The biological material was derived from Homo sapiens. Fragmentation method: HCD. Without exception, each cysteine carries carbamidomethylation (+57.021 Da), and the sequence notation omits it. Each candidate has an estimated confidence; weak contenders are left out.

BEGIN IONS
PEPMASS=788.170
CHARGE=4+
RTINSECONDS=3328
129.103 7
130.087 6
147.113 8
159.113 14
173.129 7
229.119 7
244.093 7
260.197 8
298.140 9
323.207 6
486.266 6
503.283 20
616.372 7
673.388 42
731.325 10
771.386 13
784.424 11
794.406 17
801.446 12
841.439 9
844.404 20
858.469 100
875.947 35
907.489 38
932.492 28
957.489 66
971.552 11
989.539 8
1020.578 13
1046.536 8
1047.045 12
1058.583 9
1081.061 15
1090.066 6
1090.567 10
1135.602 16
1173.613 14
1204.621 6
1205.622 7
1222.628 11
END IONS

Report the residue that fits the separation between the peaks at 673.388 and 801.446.
Measured gap 128.058 versus residue mass 128.059: a match to glutamine (Q).

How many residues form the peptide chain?
It contains 29 residues.

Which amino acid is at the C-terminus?
K = lysine.

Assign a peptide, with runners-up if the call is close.
SVGDEKDILPPKLQDDILDSLGQGINELK (99%)

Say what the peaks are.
{"y1-H2O": 129.103, "y1-NH3": 130.087, "y1": 147.113, "a2": 159.113, "DI internal": 229.119, "QD internal": 244.093, "y2": 260.197, "PPK internal": 323.207, "y4": 503.283, "y5": 616.372, "y6": 673.388, "b7": 731.325, "y7-NH3": 784.424, "y7": 801.446, "y8-NH3": 841.439, "b8": 844.404, "y8": 858.469, "b16 2+": 875.947, "b17 2+": 932.492, "b9": 957.489, "y9": 971.552, "b19 2+": 1046.536, "b19 2+ M+1": 1047.045, "y10": 1058.583, "b20-H2O 2+": 1081.061, "b20 2+": 1090.066, "b20 2+ M+1": 1090.567, "y11": 1173.613}

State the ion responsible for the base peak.
m/z 858.469 is labelled y8, which refers to the last 8 residues (GQGINELK), charge 1+.

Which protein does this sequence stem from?
DENN domain-containing protein 2D (DENND2D, Q9H6A0), residues 338 to 366.